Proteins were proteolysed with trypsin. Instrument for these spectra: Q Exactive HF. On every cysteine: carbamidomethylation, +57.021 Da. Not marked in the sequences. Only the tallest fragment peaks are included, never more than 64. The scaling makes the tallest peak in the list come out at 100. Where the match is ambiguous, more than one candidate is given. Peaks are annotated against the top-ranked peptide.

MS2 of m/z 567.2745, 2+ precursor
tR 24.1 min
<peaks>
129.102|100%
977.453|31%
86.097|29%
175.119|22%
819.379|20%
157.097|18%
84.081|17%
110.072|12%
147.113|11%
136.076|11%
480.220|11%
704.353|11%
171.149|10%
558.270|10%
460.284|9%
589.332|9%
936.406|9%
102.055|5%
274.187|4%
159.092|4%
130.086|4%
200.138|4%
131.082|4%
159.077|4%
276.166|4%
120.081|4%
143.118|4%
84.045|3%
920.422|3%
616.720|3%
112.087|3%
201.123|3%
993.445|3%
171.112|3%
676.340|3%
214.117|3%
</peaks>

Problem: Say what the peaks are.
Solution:
84.045  imm E-H2O
86.097  imm L/I
102.055  imm E
112.087  imm R-NH3
129.102  a2
131.082  int. GT-CO
157.097  b2
159.077  int. GT
175.119  y1
214.117  b3
276.166  y2
460.284  y4
480.220  y9-H2O²⁺
558.270  precursor-H2O²⁺
704.353  y6
819.379  y7
920.422  y8
977.453  y9

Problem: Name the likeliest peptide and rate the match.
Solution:
* GVGTDEDALTR, 0.99

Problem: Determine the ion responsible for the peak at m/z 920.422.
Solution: The ion y8 accounts for m/z 920.422: the last 8 residues (TDEDALTR), charge 1+.

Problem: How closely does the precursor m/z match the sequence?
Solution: The error is -1.4 ppm, given a calculated m/z of 567.2753.

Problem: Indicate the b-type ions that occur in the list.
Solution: b2 and b3.